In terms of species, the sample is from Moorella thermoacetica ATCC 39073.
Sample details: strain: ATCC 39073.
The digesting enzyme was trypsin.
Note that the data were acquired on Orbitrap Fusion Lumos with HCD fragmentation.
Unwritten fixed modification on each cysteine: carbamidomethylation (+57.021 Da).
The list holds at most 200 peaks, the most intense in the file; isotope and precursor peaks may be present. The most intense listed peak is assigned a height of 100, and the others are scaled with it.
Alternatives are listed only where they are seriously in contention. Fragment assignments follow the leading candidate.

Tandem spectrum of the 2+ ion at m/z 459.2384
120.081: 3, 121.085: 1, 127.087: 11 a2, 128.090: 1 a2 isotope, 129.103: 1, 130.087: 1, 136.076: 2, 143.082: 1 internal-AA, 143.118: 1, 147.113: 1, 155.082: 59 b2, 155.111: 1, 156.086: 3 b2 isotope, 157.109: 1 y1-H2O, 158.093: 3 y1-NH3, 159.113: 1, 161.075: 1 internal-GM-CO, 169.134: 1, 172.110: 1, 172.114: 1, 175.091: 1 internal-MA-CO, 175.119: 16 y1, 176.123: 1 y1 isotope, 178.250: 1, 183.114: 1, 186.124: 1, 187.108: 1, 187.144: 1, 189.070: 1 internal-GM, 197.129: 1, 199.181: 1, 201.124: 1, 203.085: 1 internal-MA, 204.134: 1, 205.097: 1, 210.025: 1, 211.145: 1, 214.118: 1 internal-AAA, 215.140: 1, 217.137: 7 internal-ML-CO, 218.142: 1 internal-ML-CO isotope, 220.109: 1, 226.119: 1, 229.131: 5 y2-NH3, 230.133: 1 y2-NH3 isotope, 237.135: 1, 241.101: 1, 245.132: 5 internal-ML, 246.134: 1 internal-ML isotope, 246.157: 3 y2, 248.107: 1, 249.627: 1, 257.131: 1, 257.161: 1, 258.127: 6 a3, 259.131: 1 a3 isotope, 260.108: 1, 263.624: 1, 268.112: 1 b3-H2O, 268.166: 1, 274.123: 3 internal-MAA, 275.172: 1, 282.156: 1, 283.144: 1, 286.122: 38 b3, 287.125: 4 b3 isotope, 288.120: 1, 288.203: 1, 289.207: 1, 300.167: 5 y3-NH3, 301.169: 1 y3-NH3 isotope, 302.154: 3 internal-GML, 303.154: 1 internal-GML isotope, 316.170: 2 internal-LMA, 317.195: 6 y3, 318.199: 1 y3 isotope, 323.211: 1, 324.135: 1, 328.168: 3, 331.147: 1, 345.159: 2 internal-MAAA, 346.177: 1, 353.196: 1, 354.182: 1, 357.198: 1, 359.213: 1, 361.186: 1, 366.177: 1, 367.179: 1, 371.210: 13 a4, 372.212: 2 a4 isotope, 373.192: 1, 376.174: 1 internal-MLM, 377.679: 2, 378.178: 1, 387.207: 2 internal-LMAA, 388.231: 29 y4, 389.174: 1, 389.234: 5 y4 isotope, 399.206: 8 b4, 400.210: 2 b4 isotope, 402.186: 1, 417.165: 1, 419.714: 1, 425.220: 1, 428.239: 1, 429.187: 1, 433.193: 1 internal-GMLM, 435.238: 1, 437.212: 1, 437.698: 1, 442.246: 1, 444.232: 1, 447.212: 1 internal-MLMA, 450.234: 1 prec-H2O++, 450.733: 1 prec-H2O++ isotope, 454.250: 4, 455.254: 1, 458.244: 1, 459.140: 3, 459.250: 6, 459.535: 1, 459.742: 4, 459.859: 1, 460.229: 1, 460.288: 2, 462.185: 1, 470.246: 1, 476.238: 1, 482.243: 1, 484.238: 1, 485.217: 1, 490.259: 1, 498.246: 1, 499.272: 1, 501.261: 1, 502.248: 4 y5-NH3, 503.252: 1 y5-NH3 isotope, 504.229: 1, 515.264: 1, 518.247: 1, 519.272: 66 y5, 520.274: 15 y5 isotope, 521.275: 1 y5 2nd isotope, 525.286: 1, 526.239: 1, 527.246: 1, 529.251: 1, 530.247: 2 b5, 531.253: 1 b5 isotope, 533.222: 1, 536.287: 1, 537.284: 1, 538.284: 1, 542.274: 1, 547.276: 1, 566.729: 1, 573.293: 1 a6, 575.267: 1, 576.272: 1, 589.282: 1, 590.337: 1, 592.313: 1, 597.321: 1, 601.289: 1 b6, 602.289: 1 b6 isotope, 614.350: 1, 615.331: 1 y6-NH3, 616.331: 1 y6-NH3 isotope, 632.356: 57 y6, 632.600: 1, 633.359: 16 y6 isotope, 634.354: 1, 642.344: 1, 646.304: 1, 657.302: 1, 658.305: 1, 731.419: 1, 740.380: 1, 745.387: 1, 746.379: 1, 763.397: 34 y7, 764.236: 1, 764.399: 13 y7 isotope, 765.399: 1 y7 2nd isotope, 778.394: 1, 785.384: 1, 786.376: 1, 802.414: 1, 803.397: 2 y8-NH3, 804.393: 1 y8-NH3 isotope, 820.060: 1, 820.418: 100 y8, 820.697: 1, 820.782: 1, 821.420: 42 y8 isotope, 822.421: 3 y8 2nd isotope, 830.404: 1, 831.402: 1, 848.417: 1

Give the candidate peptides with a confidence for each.
PGMLMAAAR
Confidence: 99%

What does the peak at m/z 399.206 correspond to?
m/z: 399.206 | Ion: b4 | Description: the first 4 residues (PGML), charge 1+

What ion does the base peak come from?
The ion at m/z 820.418 is y8, corresponding to the last 8 residues (GMLMAAAR), charge 1+.